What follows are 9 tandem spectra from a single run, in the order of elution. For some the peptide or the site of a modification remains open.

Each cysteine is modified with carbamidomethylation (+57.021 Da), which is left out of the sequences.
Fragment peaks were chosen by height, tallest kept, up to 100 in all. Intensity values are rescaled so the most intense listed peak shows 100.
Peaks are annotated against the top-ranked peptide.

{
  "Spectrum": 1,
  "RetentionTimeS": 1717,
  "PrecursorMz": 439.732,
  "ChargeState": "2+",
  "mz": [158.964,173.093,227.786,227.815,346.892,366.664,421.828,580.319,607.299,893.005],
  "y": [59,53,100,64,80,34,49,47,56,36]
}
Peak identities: 173.093 = b2; 607.299 = y6
Interpretation: ATVASSSQK [90%]
Share of listed intensity explained: 19%
Cleavages seen: 2 of 8
Protein: Septin-9 (Septin9, Q80UG5)
Location: 54-62
Species: Mus musculus

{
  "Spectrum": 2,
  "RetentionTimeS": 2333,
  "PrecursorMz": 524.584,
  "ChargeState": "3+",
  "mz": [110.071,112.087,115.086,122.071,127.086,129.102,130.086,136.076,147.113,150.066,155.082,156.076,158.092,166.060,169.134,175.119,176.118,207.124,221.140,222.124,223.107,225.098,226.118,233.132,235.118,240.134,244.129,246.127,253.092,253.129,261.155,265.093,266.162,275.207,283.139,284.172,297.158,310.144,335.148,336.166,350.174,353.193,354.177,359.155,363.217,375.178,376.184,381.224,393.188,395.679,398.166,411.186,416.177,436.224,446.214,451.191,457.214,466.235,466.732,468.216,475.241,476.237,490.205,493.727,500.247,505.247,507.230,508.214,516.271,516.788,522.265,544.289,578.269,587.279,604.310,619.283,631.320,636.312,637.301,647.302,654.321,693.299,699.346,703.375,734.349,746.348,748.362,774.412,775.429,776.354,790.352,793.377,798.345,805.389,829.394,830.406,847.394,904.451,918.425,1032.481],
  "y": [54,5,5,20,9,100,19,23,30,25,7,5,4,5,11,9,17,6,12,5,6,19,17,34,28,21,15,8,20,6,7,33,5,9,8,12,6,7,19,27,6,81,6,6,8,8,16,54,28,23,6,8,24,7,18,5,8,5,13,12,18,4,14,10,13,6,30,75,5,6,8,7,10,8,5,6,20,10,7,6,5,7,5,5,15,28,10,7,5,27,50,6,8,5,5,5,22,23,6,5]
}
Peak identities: 110.071 = Imm-H; 129.102 = y1-H2O; 130.086 = y1-NH3; 136.076 = Imm-Y; 147.113 = y1; 240.134 = b2-H2O; 266.162 = y2-H2O; 283.139 = GPQ internal; 284.172 = y2; 297.158 = b3-H2O; 354.177 = b7-H2O(2+); 363.217 = y3-H2O; 381.224 = y3; 522.265 = b5-H2O; 544.289 = y4; 631.320 = y5; 636.312 = b6-H2O; 654.321 = b6; 746.348 = y6; 847.394 = y7; 918.425 = y8; 1032.481 = y9
Interpretation: EKGPQNATDSYPHK [99%]
Share of listed intensity explained: 30%
Cleavages seen: 9 of 13
Protein: Pleiotropic regulator 1 (Plrg1, Q922V4)
Location: 67-80
Species: Mus musculus

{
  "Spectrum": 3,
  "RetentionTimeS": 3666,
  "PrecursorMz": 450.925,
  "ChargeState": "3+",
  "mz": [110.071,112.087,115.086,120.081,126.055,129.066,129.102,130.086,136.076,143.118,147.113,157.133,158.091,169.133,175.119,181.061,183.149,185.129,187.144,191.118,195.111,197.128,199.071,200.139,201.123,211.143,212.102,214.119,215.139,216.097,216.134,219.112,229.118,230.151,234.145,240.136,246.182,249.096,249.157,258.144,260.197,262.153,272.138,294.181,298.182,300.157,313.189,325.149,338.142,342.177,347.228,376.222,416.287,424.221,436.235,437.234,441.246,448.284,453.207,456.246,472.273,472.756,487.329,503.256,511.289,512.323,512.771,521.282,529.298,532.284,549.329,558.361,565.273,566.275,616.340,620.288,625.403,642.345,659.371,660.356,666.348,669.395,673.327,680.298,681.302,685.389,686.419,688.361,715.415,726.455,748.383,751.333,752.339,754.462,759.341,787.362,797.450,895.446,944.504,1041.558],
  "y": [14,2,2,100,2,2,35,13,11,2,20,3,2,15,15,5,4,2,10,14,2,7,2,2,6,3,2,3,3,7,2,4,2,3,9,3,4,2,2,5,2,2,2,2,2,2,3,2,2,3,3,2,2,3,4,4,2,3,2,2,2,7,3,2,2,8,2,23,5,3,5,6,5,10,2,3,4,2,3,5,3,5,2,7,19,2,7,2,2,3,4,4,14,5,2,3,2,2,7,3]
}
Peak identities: 129.102 = y1-H2O; 130.086 = y1-NH3; 147.113 = y1; 183.149 = a2; 211.143 = b2; 258.144 = y2-NH3; 376.222 = y3; 472.756 = y8(2+); 512.771 = y9-NH3(2+); 521.282 = y9(2+); 620.288 = y5; 748.383 = y6; 944.504 = y8; 1041.558 = y9
Interpretation: LPVPPVKEDTQK [99%]
Share of listed intensity explained: 22%
Cleavages seen: 7 of 11
Protein: MKI67 FHA domain-interacting nucleolar phosphoprotein (Nifk, Q91VE6)
Location: 287-298
Species: Mus musculus

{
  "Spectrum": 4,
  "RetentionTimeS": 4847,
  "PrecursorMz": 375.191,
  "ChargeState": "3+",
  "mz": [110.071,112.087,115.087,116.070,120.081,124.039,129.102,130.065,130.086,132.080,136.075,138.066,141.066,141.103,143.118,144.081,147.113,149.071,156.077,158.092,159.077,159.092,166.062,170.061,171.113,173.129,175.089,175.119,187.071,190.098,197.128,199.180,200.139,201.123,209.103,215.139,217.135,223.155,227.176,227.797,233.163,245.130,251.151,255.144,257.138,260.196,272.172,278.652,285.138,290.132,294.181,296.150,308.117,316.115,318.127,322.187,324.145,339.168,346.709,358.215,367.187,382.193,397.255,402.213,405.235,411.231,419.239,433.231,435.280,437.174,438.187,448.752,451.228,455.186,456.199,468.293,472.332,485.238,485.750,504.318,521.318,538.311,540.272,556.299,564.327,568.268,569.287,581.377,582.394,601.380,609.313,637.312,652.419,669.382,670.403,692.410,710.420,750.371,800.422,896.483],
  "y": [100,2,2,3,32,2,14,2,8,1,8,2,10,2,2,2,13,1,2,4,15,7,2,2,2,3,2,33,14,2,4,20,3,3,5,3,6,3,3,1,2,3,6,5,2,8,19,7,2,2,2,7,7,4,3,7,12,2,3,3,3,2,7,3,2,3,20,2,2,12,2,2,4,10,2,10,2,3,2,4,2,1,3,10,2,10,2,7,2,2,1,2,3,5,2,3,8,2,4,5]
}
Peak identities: 110.071 = Imm-H; 112.087 = Imm-R-NH3; 120.081 = Imm-F; 158.092 = y1-NH3; 159.092 = Imm-W; 175.119 = y1; 217.135 = ML-CO internal; 223.155 = LH-CO internal; 245.130 = ML internal; 251.151 = LH internal; 255.144 = y2-NH3; 272.172 = y2; 278.652 = y4(2+); 290.132 = WM-CO internal; 296.150 = a2; 318.127 = WM internal; 324.145 = b2; 382.193 = MLH internal; 402.213 = y3-NH3; 419.239 = y3; 437.174 = b3-H2O; 455.186 = b3; 485.238 = y7-NH3(2+); 540.272 = a4; 556.299 = y4; 568.268 = b4; 669.382 = y5; 800.422 = y6
Interpretation: HWMLHFPR [99%]
Share of listed intensity explained: 53%
Cleavages seen: 6 of 7
Protein: Transmembrane protein 168 (Tmem168, Q91VX9)
Location: 638-645
Species: Mus musculus

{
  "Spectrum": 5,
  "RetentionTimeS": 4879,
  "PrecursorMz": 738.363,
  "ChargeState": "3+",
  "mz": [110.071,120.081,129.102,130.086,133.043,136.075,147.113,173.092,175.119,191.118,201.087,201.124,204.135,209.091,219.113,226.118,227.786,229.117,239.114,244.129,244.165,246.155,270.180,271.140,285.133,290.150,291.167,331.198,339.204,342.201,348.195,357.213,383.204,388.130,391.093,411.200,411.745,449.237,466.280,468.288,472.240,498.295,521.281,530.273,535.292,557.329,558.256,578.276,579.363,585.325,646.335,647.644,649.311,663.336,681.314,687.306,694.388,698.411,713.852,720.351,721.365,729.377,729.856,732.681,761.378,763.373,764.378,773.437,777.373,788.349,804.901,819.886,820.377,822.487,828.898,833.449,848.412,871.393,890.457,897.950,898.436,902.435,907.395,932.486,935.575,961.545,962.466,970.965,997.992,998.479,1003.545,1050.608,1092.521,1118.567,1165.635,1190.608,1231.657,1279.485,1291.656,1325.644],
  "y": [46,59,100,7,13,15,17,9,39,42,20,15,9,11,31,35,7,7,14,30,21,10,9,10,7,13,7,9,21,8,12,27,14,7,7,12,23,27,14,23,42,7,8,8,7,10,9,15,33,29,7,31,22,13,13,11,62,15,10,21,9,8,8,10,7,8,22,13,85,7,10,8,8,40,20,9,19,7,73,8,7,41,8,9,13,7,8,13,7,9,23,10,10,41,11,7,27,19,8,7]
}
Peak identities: 120.081 = Imm-F; 129.102 = y1-H2O; 130.086 = y1-NH3; 147.113 = y1; 191.118 = a2; 219.113 = b2; 244.165 = y2; 290.150 = b3; 331.198 = y3; 530.273 = y10-NH3(2+); 535.292 = y5; 646.335 = y12(2+); 663.336 = y6; 732.681 = precursor-NH3(3+); 761.378 = y14(2+); 804.901 = y15(2+); 833.449 = y8; 848.412 = y16(2+); 897.950 = y17(2+); 961.545 = y9; 962.466 = y18(2+); 997.992 = y19(2+); 1190.608 = y11; 1291.656 = y12
Interpretation: AFAEVSSTETNDKGLQGFSPK [99%]
Share of listed intensity explained: 24%
Cleavages seen: 15 of 20
Protein: Kinesin-like protein KIF15 (Kif15, Q6P9L6)
Location: 550-570
Species: Mus musculus
Further peaks fit a co-eluting peptide: DKLDILGAAETGSGK, 2+, precursor 737.89. Ions: 204.135 = y2; 244.129 = b2; 291.167 = y3; 357.213 = b3; 449.237 = y5; 472.240 = b4; 578.276 = y6; 585.325 = b5; 649.311 = y7; 698.411 = b6; 720.351 = y8; 777.373 = y9; 890.457 = y10; 1003.545 = y11; 1118.567 = y12; 1231.657 = y13

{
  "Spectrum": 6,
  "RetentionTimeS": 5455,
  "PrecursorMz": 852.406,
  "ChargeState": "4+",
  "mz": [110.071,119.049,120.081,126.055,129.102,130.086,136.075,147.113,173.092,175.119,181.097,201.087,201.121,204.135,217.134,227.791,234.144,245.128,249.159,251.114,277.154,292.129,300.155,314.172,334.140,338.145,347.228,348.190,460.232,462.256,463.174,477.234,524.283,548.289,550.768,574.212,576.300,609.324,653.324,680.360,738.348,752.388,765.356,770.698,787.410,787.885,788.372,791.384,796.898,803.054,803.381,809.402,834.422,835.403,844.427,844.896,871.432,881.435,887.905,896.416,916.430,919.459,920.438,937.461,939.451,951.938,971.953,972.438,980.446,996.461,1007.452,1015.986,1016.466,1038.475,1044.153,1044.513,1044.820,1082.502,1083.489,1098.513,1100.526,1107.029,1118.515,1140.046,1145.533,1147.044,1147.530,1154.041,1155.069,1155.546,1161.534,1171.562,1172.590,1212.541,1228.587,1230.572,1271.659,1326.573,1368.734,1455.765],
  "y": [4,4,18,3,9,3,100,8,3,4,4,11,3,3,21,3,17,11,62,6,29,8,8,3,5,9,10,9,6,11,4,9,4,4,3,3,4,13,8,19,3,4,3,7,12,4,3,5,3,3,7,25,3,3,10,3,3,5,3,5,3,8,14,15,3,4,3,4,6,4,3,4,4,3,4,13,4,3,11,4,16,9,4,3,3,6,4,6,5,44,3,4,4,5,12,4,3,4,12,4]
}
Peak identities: 120.081 = Imm-F; 129.102 = y1-H2O; 130.086 = y1-NH3; 136.075 = Imm-Y; 147.113 = y1; 173.092 = AE-CO internal; 201.087 = AE internal; 234.144 = y2; 249.159 = a2; 277.154 = b2; 292.129 = YQ internal; 300.155 = AEV internal; 314.172 = LAE internal; 334.140 = AFD internal; 347.228 = y3; 348.190 = b3; 460.232 = y8-H2O(2+); 462.256 = y4; 477.234 = b4; 550.768 = y9(2+); 576.300 = b5; 609.324 = y5; 680.360 = y6; 809.402 = y7; 916.430 = b16-H2O(2+); 919.459 = y8-H2O; 920.438 = y8-NH3; 937.461 = y8; 1044.153 = y28(3+); 1083.489 = y9-NH3; 1100.526 = y9; 1118.515 = b20(2+); 1145.533 = b21-NH3(2+); 1154.041 = b21(2+); 1171.562 = y10; 1228.587 = y11
Interpretation: YLAEVACGDDRKQTIENSQGAYQEAFDISK [90%]
Share of listed intensity explained: 58%
Cleavages seen: 15 of 29
Protein: 14-3-3 protein theta (Ywhaq, P68254)
Location: 128-157
Species: Mus musculus

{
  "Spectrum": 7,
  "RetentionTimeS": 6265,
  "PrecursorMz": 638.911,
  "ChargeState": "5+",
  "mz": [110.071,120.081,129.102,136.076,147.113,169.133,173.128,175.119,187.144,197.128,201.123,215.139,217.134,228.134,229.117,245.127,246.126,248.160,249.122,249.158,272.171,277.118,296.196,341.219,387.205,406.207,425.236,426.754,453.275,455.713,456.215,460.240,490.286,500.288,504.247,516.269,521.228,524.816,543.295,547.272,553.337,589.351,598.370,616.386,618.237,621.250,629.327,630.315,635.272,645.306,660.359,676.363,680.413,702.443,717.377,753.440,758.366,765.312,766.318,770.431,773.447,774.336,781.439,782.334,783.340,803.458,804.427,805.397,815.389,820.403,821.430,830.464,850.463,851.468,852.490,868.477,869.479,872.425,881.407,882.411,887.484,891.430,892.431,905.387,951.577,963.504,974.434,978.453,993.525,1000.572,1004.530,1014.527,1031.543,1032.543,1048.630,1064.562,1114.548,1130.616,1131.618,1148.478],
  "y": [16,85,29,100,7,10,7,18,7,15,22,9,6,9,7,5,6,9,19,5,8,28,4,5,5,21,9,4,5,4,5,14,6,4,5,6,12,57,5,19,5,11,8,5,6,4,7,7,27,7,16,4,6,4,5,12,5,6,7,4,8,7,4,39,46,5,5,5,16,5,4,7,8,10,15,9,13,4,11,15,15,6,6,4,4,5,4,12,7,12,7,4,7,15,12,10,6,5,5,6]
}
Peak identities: 110.071 = Imm-H; 120.081 = Imm-F; 136.076 = Imm-Y; 175.119 = y1; 341.219 = NII internal; 453.275 = b4; 516.269 = y4; 645.306 = y5; 680.413 = b6; 892.431 = b24(3+); 905.387 = y7; 974.434 = y17(2+); 1148.478 = y10
Interpretation: KPNIINFDTSLPTSHTYLGADMEEFHGR [65%]
Further peaks fit a co-eluting peptide: DLKPVLDSYVFNDGSSR, 3+, precursor 637.98. Ions: 229.117 = b2; 406.207 = y4; 521.228 = y5; 553.337 = b5; 635.272 = y6; 868.477 = b8; 881.407 = y8; 1031.543 = b9; 1130.616 = b10

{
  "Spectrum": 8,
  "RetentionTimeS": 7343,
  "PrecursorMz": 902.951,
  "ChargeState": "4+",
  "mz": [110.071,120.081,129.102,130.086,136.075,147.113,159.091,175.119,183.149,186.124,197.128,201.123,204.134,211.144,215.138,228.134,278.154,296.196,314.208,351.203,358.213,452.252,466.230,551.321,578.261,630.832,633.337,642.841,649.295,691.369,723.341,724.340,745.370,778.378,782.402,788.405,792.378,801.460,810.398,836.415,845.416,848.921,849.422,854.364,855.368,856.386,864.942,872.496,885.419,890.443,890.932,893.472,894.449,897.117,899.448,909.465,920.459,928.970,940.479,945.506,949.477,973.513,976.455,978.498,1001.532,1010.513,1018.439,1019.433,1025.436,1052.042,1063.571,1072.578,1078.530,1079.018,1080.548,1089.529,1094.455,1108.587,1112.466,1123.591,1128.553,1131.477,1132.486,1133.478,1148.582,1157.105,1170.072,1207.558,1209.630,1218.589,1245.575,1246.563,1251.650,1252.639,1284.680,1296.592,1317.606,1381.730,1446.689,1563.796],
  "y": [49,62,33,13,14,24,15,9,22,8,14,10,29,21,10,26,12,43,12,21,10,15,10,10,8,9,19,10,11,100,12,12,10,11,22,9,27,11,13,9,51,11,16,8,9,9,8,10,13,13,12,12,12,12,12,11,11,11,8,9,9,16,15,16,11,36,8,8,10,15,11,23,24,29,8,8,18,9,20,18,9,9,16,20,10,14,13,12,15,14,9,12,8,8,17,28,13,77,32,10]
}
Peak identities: 110.071 = Imm-H; 120.081 = Imm-F; 129.102 = y1-H2O; 130.086 = y1-NH3; 136.075 = Imm-Y; 147.113 = y1; 278.154 = y2; 358.213 = PLF internal; 578.261 = y6; 649.295 = y7; 845.416 = y9; 864.942 = y16(2+); 920.459 = y17-NH3(2+); 928.970 = y17(2+); 973.513 = y10; 978.498 = y18(2+); 1025.436 = b8; 1052.042 = y19(2+); 1072.578 = y11; 1094.455 = b9-H2O; 1108.587 = y20(2+); 1112.466 = b9; 1148.582 = y21-NH3(2+); 1157.105 = y21(2+); 1207.558 = b10-H2O; 1209.630 = y12; 1296.592 = b11
Interpretation: SDLFFHDYSIAPLFVQENYLHVKPVAAGGDMK [98%]
Share of listed intensity explained: 31%
Cleavages seen: 16 of 31
Protein: Replication factor C subunit 1 (Rfc1, P35601)
Location: 855-886
Species: Mus musculus

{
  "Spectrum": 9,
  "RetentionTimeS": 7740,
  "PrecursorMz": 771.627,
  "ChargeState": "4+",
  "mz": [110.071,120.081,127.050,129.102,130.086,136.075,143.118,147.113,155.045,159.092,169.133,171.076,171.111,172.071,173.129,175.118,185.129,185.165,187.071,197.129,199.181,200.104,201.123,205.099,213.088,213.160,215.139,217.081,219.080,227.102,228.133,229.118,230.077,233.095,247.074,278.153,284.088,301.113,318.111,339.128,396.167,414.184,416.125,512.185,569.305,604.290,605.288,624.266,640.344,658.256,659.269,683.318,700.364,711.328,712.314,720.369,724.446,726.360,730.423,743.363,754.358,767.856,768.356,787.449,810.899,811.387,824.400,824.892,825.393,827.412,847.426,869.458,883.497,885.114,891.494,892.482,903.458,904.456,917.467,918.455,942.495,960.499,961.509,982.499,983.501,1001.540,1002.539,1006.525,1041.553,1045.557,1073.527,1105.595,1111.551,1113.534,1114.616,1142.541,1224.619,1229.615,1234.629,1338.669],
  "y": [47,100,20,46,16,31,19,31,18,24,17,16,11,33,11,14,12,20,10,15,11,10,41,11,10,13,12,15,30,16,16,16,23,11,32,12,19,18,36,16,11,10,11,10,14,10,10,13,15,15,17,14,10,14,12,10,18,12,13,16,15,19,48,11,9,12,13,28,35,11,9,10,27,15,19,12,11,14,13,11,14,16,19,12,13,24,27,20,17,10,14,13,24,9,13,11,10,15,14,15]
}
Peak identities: 120.081 = Imm-F; 129.102 = y1-H2O; 130.086 = y1-NH3; 147.113 = y1; 155.045 = b2-NH3; 172.071 = b2; 278.153 = y2; 284.088 = b3-NH3; 301.113 = b3; 891.494 = y8; 903.458 = y16(2+); 1006.525 = y9; 1105.595 = y10; 1234.629 = y11
Interpretation: GNEMSEVLRDFPELTMEVDGKVESIMK [90%]
Share of listed intensity explained: 21%
Cleavages seen: 9 of 26
Protein: V-type proton ATPase catalytic subunit A (Atp6v1a, P50516)
Location: 281-307
Species: Mus musculus

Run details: The sample under study is from Mus musculus. Digest: trypsin. The instrument was Orbitrap Exploris 480, and the fragmentation method was HCD.